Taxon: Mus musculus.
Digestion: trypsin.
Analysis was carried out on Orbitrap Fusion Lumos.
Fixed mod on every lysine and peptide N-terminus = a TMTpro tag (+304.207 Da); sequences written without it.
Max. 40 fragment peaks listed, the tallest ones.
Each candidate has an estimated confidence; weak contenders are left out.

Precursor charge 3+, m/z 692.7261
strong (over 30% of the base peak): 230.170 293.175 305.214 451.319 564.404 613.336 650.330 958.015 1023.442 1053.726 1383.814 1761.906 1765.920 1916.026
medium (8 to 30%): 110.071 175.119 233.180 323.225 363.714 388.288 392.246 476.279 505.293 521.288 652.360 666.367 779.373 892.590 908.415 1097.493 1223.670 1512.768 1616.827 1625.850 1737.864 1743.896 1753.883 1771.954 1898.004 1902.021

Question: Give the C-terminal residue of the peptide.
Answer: K, that is, lysine.

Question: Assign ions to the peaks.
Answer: y1 451.32, y2 564.40, y4 1053.73, b1 392.25, b2 521.29, b3 650.33, b4 779.37, b5 908.42, b6 1023.44, b8 1512.77, b9 1625.85, whole tag 305.21

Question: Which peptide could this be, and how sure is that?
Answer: {"SEEEEDGKLK": "99%"}

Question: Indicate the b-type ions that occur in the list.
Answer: b1, b2, b3, b4, b5, b6, b8 and b9.

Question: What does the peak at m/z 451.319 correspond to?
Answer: m/z 451.319 = y1; the last residue (K), charge 1+.

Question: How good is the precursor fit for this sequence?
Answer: The calculated m/z equals 692.7262; accordingly, the error equals -0.2 ppm.

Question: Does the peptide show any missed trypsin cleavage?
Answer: 1, located after K8.